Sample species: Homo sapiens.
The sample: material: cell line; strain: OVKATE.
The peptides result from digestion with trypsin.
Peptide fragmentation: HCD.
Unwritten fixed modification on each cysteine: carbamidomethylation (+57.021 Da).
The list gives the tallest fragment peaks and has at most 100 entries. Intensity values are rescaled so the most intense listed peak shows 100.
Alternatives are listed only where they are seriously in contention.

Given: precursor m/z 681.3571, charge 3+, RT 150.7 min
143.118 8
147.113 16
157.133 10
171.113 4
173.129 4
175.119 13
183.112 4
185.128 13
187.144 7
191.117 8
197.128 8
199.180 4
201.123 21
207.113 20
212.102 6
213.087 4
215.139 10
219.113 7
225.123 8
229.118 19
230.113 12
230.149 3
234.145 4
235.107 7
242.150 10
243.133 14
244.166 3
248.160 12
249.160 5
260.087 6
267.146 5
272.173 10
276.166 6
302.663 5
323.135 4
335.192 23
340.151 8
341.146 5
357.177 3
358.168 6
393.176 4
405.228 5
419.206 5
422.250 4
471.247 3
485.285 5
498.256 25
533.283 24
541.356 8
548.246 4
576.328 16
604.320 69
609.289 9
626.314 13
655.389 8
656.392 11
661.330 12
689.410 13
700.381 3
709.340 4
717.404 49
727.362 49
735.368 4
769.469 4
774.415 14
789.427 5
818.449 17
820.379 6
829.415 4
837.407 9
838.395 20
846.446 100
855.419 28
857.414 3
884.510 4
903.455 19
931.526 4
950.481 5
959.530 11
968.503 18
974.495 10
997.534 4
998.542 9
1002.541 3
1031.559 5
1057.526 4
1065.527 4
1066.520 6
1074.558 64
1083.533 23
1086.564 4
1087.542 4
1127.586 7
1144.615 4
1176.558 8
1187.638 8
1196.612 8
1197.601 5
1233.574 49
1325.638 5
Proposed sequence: RTFQALEIDLQTQYSTK, probability 0.99
Modifications: none
Calculated monoisotopic mass: 2041.0480 Da
Intensity explained: 67%
Source protein: Keratin, type I cytoskeletal 23 (KRT23, Q9C075)
Position in protein: 292-308
Species: Homo sapiens
Labelled peaks: 147.113: y_1, 157.133: internal-AL-CO, 185.128: internal-AL, 201.123: internal-ID-CO, 212.102: internal-QT-H2O, 215.139: internal-LE-CO, 225.123: internal-LE-H2O, 229.118: internal-ID, 230.113: internal-QT, 230.149: y_2-H2O, 242.150: internal-LQ, 243.133: internal-LE, 248.160: y_2, 267.146: b_4^2, 302.663: b_5^2, 335.192: y_3, 357.177: internal-DLQ, 393.176: internal-TQY, 405.228: b_3, 419.206: y_7-H2O^2, 471.247: internal-LEID, 498.256: y_4, 533.283: b_4, 576.328: a_5, 604.320: b_5, 609.289: y_5-NH3, 626.314: y_5, 689.410: a_6, 700.381: b_6-NH3, 717.404: b_6, 727.362: y_6, 818.449: a_7, 829.415: b_7-NH3, 837.407: y_7-H2O, 838.395: y_7-NH3, 846.446: b_7, 855.419: y_7, 959.530: b_8, 968.503: y_8, 1057.526: b_9-NH3, 1065.527: y_9-H2O, 1074.558: b_9, 1083.533: y_9, 1187.638: b_10, 1196.612: y_10